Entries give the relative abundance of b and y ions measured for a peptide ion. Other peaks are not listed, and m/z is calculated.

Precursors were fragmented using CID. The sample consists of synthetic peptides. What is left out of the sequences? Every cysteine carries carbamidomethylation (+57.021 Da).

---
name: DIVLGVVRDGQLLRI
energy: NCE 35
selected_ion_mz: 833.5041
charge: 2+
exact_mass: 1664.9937
mz_array: [229.118,288.203,328.187,401.287,441.271,484.282,485.793,498.292,514.371,535.327,576.822,584.862,597.361,613.372,633.364,642.430,669.914,696.429,699.451,719.449,767.957,775.991,814.478,852.530,967.557,970.579,1024.579,1069.648,1152.637,1168.716,1225.738,1265.721,1338.822,1378.805,1437.890]
intensity_array: [1,1,4,2,2,1,1,3,2,1,1,1,4,3,1,1,3,1,72,27,30,100,9,12,76,1,2,1,5,1,1,5,1,5,1]
label: ["b2","y2","b3","y3","b4","b9(2+)","y8(2+)","b5","y4","y9(2+)","b11(2+)","y10(2+)","b6","y11(2+)","b12(2+)","y5","y12(2+)","b7","y6","y13(2+)","b14(2+)","y14(2+)","y7","b8","b9","y8","b10","y9","b11","y10","y11","b12","y12","b13","y13"]

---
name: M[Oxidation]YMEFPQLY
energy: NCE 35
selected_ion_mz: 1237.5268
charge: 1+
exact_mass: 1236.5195
mz_array: [423.224,442.146,520.277,571.189,667.345,718.258,796.388,815.310,927.428,943.369,1056.453,1090.491]
intensity_array: [1,1,47,2,6,22,2,3,1,14,100,1]
label: ["y3","b3","y4","b4","y5","b5","y6","b6","y7","b7","b8","y8"]

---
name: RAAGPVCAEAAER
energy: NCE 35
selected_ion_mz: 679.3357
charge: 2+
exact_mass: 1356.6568
mz_array: [228.146,304.162,356.204,375.199,403.677,446.236,453.211,453.257,456.721,492.240,530.248,552.325,565.767,575.278,601.285,646.315,712.356,783.393,806.346,905.415,912.436,983.473,1002.467,1054.510,1059.489,1130.526,1183.552,1201.563]
intensity_array: [1,2,15,5,2,71,5,5,5,9,11,18,7,19,14,57,17,39,9,3,100,17,19,26,14,16,72,39]
label: ["b2","y2","b4","y3","y7(2+)","y4","y8(2+)","b5","b9(2+)","b10(2+)","y10(2+)","b6","y11(2+)","y5","y12(2+)","y6","b7","b8","y7","y8","b9","b10","y9","b11","y10","y11","b12","y12"]

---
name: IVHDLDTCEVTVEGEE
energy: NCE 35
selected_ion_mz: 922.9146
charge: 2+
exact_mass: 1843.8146
mz_array: [277.103,334.124,350.219,463.167,465.246,542.242,562.235,578.330,642.300,663.283,693.357,756.356,762.352,784.867,794.404,816.838,849.388,866.373,891.394,954.435,1051.425,1083.478,1152.473,1182.546,1267.500,1283.594,1380.583,1382.662,1495.610,1511.705,1568.726,1632.669,1697.769]
intensity_array: [1,3,1,17,3,3,6,4,6,26,9,6,9,16,9,8,100,39,43,5,6,12,7,55,3,19,1,30,1,18,4,1,1]
label: ["y2","y3","b3","y4","b4","b9(2+)","y5","b5","b11(2+)","y6","b6","b13(2+)","y7","b14(2+)","b7","y14(2+)","b15(2+)","y15(2+)","y8","b8","y9","b9","y10","b10","y11","b11","y12","b12","y13","b13","b14","y14","b15"]

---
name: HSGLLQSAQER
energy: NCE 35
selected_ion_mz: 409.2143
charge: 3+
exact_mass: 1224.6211
mz_array: [175.119,198.106,216.614,225.098,252.132,254.648,282.120,295.648,304.162,318.677,359.678,362.193,395.204,397.711,416.220,432.220,461.741,472.762,501.272,503.257,508.288,526.262,590.289,636.346,718.348,723.378,794.416]
intensity_array: [2,1,1,1,2,7,1,10,4,28,8,12,10,100,1,15,2,1,1,12,17,4,27,5,1,1,1]
label: ["y1","b4(2+)","y3(2+)","b2","y4(2+)","b5(2+)","b3","y5(2+)","y2","b6(2+)","y6(2+)","b7(2+)","b4","b8(2+)","y7(2+)","y3","b9(2+)","y8(2+)","y9(2+)","y4","b5","b10(2+)","y5","b6","y6","b7","b8"]

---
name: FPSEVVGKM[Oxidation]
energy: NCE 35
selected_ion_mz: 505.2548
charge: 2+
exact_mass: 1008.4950
mz_array: [166.053,245.128,275.157,294.148,332.160,351.170,383.194,422.732,431.721,450.238,461.203,549.307,560.271,659.340,678.349,716.361,765.381,844.456,862.434]
intensity_array: [18,22,1,4,5,32,4,8,100,38,14,28,14,16,11,4,50,28,9]
label: ["y1","b2","y5(2+)","y2","b3","y3","y7(2+)","b8(2+)","y8(2+)","y4","b4","y5","b5","b6","y6","b7","y7","b8","y8"]

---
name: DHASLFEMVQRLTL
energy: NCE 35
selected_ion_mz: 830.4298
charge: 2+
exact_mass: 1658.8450
mz_array: [233.150,253.093,324.130,346.234,411.162,466.203,495.276,502.335,524.246,579.766,625.352,630.393,657.817,671.315,704.387,714.359,729.462,764.882,772.916,800.357,860.502,931.398,989.545,1030.466,1136.613,1158.525,1249.697,1314.626,1336.729,1407.766,1427.710,1528.758,1544.825]
intensity_array: [1,5,6,1,3,1,1,9,5,1,1,12,79,10,1,38,11,100,10,10,10,9,14,12,21,8,5,3,11,9,2,1,1]
label: ["y2","b2","b3","y3","b4","b8(2+)","y8(2+)","y4","b5","b10(2+)","y10(2+)","y5","b11(2+)","b6","y12(2+)","b12(2+)","y6","b13(2+)","y13(2+)","b7","y7","b8","y8","b9","y9","b10","y10","b11","y11","y12","b12","b13","y13"]

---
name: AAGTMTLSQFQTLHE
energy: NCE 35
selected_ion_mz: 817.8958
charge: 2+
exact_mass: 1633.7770
mz_array: [285.119,301.151,398.203,432.191,495.238,499.251,533.239,551.780,602.304,627.310,646.323,718.348,733.355,744.369,746.859,774.378,782.377,861.413,902.437,989.469,1008.482,1102.553,1136.541,1203.600,1237.588,1334.641,1350.672,1435.689,1492.710]
intensity_array: [11,3,4,4,1,32,6,1,4,20,14,7,6,13,12,45,13,11,30,100,10,31,19,36,4,14,4,1,1]
label: ["y2","b4","y3","b5","y8(2+)","y4","b6","y9(2+)","y10(2+)","y5","b7","y12(2+)","b8","b14(2+)","y13(2+)","y6","y14(2+)","b9","y7","y8","b10","y9","b11","y10","b12","y11","b13","y12","y13"]

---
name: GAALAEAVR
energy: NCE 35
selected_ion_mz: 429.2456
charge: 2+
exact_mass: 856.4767
mz_array: [129.066,175.119,200.103,273.156,274.187,313.187,329.698,345.224,365.216,384.224,400.735,474.267,513.267,545.304,584.304,658.388,683.372,729.425]
intensity_array: [2,9,20,1,16,37,5,14,31,32,1,47,10,100,13,22,14,12]
label: ["b2","y1","b3","y5(2+)","y2","b4","y6(2+)","y3","y7(2+)","b5","y8(2+)","y4","b6","y5","b7","y6","b8","y7"]

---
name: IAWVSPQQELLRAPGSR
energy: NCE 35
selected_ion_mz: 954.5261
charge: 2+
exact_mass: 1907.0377
mz_array: [319.172,371.208,416.225,435.269,470.276,487.262,499.791,557.308,563.820,643.363,654.361,676.376,711.399,719.892,746.917,756.448,769.426,782.420,795.444,862.466,867.470,869.532,897.984,910.478,998.574,1039.521,1126.633,1152.605,1254.691,1265.689,1351.744,1421.790,1438.776,1492.827,1537.844,1589.880,1646.901,1723.924,1733.933]
intensity_array: [1,14,27,2,8,30,1,2,2,4,1,27,6,22,1,4,12,2,1,26,4,27,10,6,2,5,3,3,1,4,12,100,10,34,3,1,2,1,16]
label: ["y3","b3","y4","y8(2+)","b4","y5","y9(2+)","b5","y10(2+)","y6","b6","y12(2+)","b12(2+)","y13(2+)","b13(2+)","y7","y14(2+)","b7","b14(2+)","y15(2+)","b16(2+)","y8","y16(2+)","b8","y9","b9","y10","b10","y11","b11","y12","b12","y13","b13","y14","b14","b15","y15","b16"]

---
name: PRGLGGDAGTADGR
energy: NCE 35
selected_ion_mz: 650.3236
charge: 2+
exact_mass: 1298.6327
mz_array: [232.140,254.161,311.183,327.172,347.167,391.201,410.183,418.204,424.267,438.694,477.244,481.288,495.236,519.252,523.747,534.757,538.310,563.268,576.274,601.797,647.311,653.337,724.374,762.338,781.395,819.359,876.381,882.443,953.480,989.465,1046.486,1068.507,1125.528]
intensity_array: [56,6,1,1,2,1,1,1,1,1,1,2,1,1,2,2,3,2,6,3,1,8,2,2,1,1,4,1,3,1,16,100,4]
label: ["y2","b2","b3","b7(2+)","y3","b9(2+)","y9(2+)","y4","b4","y10(2+)","b11(2+)","b5","y11(2+)","y5","y12(2+)","b12(2+)","b6","b13(2+)","y6","y13(2+)","y7","b7","b8","y8","b9","y9","y10","b10","b11","y11","y12","b12","b13"]